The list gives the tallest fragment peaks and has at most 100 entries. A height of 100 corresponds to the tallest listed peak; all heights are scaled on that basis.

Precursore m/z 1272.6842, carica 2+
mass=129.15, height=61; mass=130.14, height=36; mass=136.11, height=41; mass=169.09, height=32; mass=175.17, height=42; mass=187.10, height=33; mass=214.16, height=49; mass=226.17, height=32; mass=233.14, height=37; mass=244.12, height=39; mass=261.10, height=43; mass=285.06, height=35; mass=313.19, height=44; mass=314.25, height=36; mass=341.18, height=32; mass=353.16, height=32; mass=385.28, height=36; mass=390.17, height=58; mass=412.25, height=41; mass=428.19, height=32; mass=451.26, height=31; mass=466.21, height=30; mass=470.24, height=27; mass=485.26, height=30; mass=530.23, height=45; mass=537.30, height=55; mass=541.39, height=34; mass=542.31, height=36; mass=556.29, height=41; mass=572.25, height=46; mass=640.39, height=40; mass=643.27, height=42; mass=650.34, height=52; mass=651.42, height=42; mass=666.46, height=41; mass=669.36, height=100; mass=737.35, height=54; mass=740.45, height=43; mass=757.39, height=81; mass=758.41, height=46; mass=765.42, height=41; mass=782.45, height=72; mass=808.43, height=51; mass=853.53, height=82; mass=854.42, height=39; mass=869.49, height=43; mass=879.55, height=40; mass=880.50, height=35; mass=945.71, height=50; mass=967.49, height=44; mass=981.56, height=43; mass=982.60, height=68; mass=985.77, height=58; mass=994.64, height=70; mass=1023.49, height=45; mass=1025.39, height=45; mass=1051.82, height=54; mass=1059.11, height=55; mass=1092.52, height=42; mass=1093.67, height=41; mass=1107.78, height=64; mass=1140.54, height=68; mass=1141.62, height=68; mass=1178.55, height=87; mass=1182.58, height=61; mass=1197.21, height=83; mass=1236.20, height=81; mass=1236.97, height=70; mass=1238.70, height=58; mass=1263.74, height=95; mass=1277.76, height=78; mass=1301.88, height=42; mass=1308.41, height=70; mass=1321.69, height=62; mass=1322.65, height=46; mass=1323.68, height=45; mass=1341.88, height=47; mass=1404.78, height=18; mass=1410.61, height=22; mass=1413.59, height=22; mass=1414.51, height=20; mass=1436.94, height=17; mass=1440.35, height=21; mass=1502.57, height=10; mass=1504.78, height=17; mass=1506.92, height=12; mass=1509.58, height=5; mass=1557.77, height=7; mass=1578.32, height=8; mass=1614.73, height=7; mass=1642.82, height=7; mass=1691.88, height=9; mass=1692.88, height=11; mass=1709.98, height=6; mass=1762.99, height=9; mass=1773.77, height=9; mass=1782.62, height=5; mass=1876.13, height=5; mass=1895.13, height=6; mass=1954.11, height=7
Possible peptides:
1. AAAVDKLLAGDEIVAINDVSLSGFR: 99%
Explained intensity: 27%
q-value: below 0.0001
Protein: Protein Shroom2 (Shroom2, A2ALU4)
Neutral mass: 2543.354 Da
Residues whose order the peaks leave open: G10-D11, E12-I13, N17-D18, S20-L21, S22-F24
Peak assignments:
b7 669.36
parent-H2O++ 1263.74
y11 1178.55
b9 853.53
y12 1277.76
b8 782.45
y9 994.64
y10 1107.78
y20++ 1059.11
b3 214.16
b11 1025.39
b4 313.19
y1 175.17
y7 765.42
y6 666.46
b6 556.29
b9 isotope 854.42
b5 428.19
y4 466.21
y17 1762.99
y16 1691.88
y18 1876.13

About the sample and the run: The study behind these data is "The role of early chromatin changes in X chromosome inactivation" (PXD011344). Species sampled: Mus musculus. Experimental condition: strain: TX1072 female embryonic stem cell line or derived clone; material: embryonic stem cell nuclear extract; extract: anti-FLAG immunoprecipitation, on-bead digest. The enzyme used for digestion was trypsin. Spectra were recorded on Orbitrap Fusion using HCD fragmentation. Fragment tolerance: 0.5 m/z.